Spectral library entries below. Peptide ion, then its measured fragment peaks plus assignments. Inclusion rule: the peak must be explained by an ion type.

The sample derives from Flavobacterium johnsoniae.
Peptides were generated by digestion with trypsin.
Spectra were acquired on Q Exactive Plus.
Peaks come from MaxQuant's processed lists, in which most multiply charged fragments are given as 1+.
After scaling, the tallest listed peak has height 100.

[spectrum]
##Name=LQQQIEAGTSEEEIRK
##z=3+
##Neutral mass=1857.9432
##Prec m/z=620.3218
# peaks
129.0663 (4) "int(AG)"
129.1023 (22) "y1-H2O"
130.0861 (5) "y1-NH3"
147.1130 (4) "y1"
189.0870 (4) "int(TS)"
225.1233 (16) "b2-NH3"
242.1498 (31) "b2"
243.1331 (7) "int(IE)"
257.1236 (18) "int(QQ)"
353.1819 (12) "b3-NH3"
370.2056 (5) "b3"
416.2964 (5) "y3"
445.7351 (7) "y7++"
481.2406 (4) "b4-NH3"
496.2550 (7) "y8++"
524.7670 (11) "y9++"
672.3503 (6) "y12-H2O++"
674.3784 (10) "y5"
803.4347 (6) "y6"
864.9295 (10) "y15-NH3++"
890.4617 (23) "y7"
991.5104 (20) "y8"
1048.5251 (37) "y9"
1119.5635 (68) "y10"
1230.5959 (6) "y11-H2O"
1248.6068 (40) "y11"
1361.6917 (28) "y12"
1471.7316 (27) "y13-H2O"
1489.7513 (15) "y13"
1599.7906 (100) "y14-H2O"
1617.8124 (27) "y14"
1727.8519 (9) "y15-H2O"
Chance of being right: 0.99